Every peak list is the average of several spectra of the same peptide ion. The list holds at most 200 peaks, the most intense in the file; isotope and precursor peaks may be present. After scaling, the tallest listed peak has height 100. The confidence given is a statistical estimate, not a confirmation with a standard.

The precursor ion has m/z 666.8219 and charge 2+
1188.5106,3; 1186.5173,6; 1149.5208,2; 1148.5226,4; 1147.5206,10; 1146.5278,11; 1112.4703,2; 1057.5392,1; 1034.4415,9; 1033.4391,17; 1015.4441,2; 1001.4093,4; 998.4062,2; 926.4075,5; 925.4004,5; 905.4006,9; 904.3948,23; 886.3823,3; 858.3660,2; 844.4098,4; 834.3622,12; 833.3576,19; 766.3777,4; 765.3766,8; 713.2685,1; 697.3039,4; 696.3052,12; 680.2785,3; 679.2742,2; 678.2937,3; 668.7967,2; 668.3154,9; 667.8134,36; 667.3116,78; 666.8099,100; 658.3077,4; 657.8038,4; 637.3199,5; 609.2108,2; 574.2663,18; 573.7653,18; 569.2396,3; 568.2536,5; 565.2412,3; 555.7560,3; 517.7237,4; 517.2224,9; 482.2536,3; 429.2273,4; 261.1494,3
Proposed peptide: SVLEAHQC[Carbamidomethyl]FNK [99%]
Chemical formula: C57H89N17O18S
Calculated mass: 1331.6292 Da
Residues whose order the peaks leave open: S1-V2
Annotated peaks:
261.1494 → y(2)
429.2273 → b(4)
482.2536 → b(5)-H2O
517.2224 → y(8)^2+
517.7237 → y(8)^2+ M+1
565.2412 → y(9)-NH3^2+
568.2536 → y(4)
573.7653 → y(9)^2+
574.2663 → y(9)^2+ M+1
637.3199 → b(6)
657.8038 → prec-H2O^2+
658.3077 → prec-NH3^2+
666.8099 → prec^2+
667.3116 → prec^2+ M+1
667.8134 → prec^2+ M+2
668.3154 → prec^2+ M+3
679.2742 → y(5)-NH3
696.3052 → y(5)
697.3039 → y(5) M+1
765.3766 → b(7)
766.3777 → b(7) M+1
833.3576 → y(6)
834.3622 → y(6) M+1
904.3948 → y(7)
905.4006 → y(7) M+1
925.4004 → b(8)
926.4075 → b(8) M+1
1015.4441 → y(8)-H2O
1033.4391 → y(8)
1034.4415 → y(8) M+1
1146.5278 → y(9)
1147.5206 → y(9) M+1
1148.5226 → y(9) M+2
1149.5208 → y(9) M+3
1186.5173 → b(10)

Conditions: Biological source: Zea mays. Method used for fragmentation: CID.